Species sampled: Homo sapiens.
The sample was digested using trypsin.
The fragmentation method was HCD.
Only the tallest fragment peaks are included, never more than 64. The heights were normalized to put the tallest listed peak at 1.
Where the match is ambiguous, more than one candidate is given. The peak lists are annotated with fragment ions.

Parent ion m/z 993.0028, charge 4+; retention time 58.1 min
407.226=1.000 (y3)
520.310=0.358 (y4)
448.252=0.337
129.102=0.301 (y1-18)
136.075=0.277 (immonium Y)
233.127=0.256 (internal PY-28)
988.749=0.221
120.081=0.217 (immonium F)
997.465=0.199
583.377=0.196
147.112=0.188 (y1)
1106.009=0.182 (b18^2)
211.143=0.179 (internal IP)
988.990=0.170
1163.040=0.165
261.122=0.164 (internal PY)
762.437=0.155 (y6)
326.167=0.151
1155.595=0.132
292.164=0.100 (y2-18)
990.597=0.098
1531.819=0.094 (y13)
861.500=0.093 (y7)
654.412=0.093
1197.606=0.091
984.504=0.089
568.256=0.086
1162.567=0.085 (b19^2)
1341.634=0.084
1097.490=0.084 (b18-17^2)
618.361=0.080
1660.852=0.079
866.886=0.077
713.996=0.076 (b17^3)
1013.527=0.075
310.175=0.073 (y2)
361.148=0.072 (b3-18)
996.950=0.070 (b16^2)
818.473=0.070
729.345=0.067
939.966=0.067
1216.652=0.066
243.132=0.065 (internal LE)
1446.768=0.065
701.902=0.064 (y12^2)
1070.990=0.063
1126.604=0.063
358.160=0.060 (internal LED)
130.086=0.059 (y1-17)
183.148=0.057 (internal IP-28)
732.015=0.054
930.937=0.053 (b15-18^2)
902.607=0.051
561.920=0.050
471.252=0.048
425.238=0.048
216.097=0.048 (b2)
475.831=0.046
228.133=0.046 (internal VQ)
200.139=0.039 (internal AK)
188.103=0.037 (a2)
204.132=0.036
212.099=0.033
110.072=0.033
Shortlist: {"NTYKSVQMMRQYNSFNFALLEDVQAKVLEIPYK picked at isotope +1": 0.80}
Precursor neutral mass: 3967.982 Da (M+1 peak)